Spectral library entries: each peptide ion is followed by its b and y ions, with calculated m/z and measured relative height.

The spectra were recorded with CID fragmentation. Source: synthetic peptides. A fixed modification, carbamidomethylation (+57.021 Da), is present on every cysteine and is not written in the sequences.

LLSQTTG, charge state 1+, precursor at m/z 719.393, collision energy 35
227.175 8 b2+
278.135 7 y3+
314.207 1 b3+
406.193 9 y4+
442.266 27 b4+
493.225 45 y5+
543.314 100 b5+
606.309 3 y6+
644.361 99 b6+

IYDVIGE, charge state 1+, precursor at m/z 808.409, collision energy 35
277.155 5 b2+
318.166 1 y3+
392.182 26 b3+
417.234 3 y4+
491.250 63 b4+
532.261 6 y5+
604.334 100 b5+
661.356 27 b6+
695.325 3 y6+

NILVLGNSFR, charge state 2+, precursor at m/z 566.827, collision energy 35
175.119 11 y1+
228.134 24 b2+
322.187 14 y2+
341.218 45 b3+
347.188 2 y6++
396.722 3 y7++
409.219 11 y3+
440.287 64 b4+
453.264 19 y8++
509.806 8 y9++
523.262 42 y4+
553.371 68 b5+
580.284 100 y5+
610.392 16 b6+
693.368 84 y6+
724.435 5 b7+
792.436 59 y7+
811.467 12 b8+
905.520 92 y8+
958.536 13 b9+

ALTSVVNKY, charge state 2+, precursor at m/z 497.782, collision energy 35
182.081 30 y1+
185.128 17 b2+
286.176 12 b3+
310.176 9 y2+
311.682 1 y5++
355.198 7 y6++
373.208 3 b4+
405.721 69 y7++
407.245 23 b8++
424.219 24 y3+
462.263 2 y8++
472.277 35 b5+
523.287 100 y4+
571.345 15 b6+
622.356 15 y5+
685.388 8 b7+
709.388 31 y6+
810.436 79 y7+
813.483 94 b8+

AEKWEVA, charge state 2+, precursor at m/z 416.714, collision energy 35
189.123 12 y2+
201.087 17 b2+
318.166 1 y3+
322.656 1 b5++
329.182 4 b3+
372.190 100 b6++
381.195 3 y6++
504.245 4 y4+
515.261 3 b4+
632.340 43 y5+
644.304 27 b5+
743.372 49 b6+
761.383 2 y6+

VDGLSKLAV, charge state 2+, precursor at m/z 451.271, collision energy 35
189.123 13 y2+
215.103 43 b2+
215.655 7 y4++
272.124 9 b3+
302.207 3 y3+
344.224 3 y7++
357.213 23 b7++
385.208 28 b4+
392.732 13 b8++
401.737 1 y8++
430.302 12 y4+
472.240 3 b5+
517.334 100 y5+
600.335 5 b6+
630.419 7 y6+
687.440 97 y7+
713.419 16 b7+
784.456 49 b8+
802.467 15 y8+

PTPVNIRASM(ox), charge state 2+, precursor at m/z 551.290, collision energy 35
166.053 2 y1+
199.108 10 b2+
395.229 1 b4+
452.239 100 y8++
468.767 2 b9++
480.223 4 y4+
502.763 8 y9++
593.308 2 y5+
707.350 13 y6+
806.419 2 y7+
903.472 45 y8+
936.526 10 b9+

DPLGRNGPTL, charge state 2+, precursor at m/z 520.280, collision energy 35
213.087 9 b2+
233.150 2 y2+
270.150 1 b5++
326.171 29 b3+
327.172 5 b6++
330.202 13 y3+
355.683 2 b7++
357.698 2 y7++
383.193 7 b4+
387.224 6 y4+
404.209 9 b8++
414.240 37 y8++
454.733 65 b9++
462.767 37 y9++
501.267 8 y5+
539.294 10 b5+
653.337 10 b6+
657.368 12 y6+
710.358 18 b7+
714.389 100 y7+
827.473 19 y8+
908.458 8 b9+

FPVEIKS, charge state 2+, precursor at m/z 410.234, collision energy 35
234.145 4 y2+
245.128 19 b2+
288.174 6 y5++
336.700 100 y6++
344.197 7 b3+
347.229 14 y3+
357.713 10 b6++
473.239 13 b4+
476.271 13 y4+
575.340 52 y5+
586.324 28 b5+
672.393 24 y6+
714.419 15 b6+

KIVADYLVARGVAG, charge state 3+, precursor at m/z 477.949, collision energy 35
147.076 7 y2+
242.186 1 b2+
265.656 1 y6++
303.166 5 y4+
315.190 15 y7++
341.255 1 b3+
345.695 1 b6++
371.732 3 y8++
402.237 17 b7++
412.292 3 b4+
451.771 29 b8++
453.264 55 y9++
459.267 10 y5+
487.289 2 b9++
527.319 2 b5+
530.305 25 y6+
565.340 32 b10++
593.851 5 b11++
629.373 29 y7+
643.385 100 b12++
678.904 79 b13++
690.382 7 b6+
803.466 14 b7+
902.535 1 b8+

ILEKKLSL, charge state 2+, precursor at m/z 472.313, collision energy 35
219.134 7 y2+
227.175 17 b2+
242.660 2 b4++
356.218 3 b3+
359.229 8 y6++
406.766 11 b7++
415.771 100 y7++
460.313 8 y4+
588.408 18 y5+
612.408 3 b5+
717.451 60 y6+
725.492 9 b6+
812.524 5 b7+
830.535 12 y7+

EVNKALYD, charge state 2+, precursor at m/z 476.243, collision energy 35
134.045 1 y1+
229.118 3 b2+
297.108 100 y2+
362.187 3 y6++
410.192 23 y3+
411.721 3 y7++
481.229 5 y4+
542.293 1 b5+
609.324 6 y5+
655.377 16 b6+
723.367 16 y6+
818.441 10 b7+

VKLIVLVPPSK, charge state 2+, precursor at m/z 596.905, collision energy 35
228.171 15 b2+
331.198 3 y3+
341.255 9 b3+
383.283 14 b7++
426.781 4 y8++
428.250 100 y4+
454.339 16 b4+
480.336 1 b9++
483.323 2 y9++
527.319 24 y5+
547.371 12 y10++
553.407 18 b5+
640.403 26 y6+
666.491 23 b6+
739.471 47 y7+
765.560 97 b7+
852.555 32 y8+
862.612 2 b8+
965.639 71 y9+
1046.697 7 b10+

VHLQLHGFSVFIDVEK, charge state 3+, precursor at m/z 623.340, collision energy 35
237.135 14 b2+
350.219 8 b3+
364.714 8 b6++
375.224 5 y3+
393.224 5 b7++
466.759 7 b8++
478.277 2 b4+
490.251 3 y4+
510.275 9 b9++
559.809 8 b10++
603.335 6 y5+
633.343 6 b11++
639.330 6 y11++
689.885 3 b12++
695.872 5 y12++
728.420 2 b6+
747.399 15 b13++
750.403 19 y6+
759.901 6 y13++
796.933 3 b14++
816.443 100 y14++
849.472 7 y7+
861.454 4 b15++
884.973 4 y15++
932.510 1 b8+
936.504 12 y8+
1083.572 3 y9+
1140.594 10 y10+